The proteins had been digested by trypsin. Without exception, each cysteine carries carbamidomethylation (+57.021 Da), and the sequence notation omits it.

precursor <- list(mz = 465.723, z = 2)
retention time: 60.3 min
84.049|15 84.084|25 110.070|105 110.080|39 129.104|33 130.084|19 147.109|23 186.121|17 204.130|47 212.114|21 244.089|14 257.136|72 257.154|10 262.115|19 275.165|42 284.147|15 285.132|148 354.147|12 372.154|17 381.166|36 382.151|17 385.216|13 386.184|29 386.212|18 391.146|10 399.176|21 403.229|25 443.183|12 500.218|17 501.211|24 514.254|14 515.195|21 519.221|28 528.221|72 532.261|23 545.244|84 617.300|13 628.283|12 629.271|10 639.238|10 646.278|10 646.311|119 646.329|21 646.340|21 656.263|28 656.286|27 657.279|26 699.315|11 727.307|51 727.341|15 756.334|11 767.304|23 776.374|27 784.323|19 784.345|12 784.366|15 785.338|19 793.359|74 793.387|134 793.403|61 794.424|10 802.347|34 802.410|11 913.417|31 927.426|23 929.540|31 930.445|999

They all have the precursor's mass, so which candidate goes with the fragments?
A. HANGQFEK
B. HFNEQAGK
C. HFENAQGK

HFNEQAGK, listed as B. Match counts for b and y ions: 2 for A, 10 for B and 8 for C.

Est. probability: 0.99
Identified fragments: 930.445: precursor, 285.132: b2, 793.387: y7, 646.311: y6, 110.070: imm. H, 528.221: b4, 257.136: a2, 727.307: b6, 204.130: y2, 381.166: b3-H2O, 519.221: int. FNEQ, 656.286: b5, 403.229: y4, 767.304: b7-NH3, 399.176: b3, 130.084: y1-NH3, 382.151: b3-NH3, 514.254: y5-H2O, 385.216: y4-H2O, 628.283: a5, 784.345: b7, 699.315: a6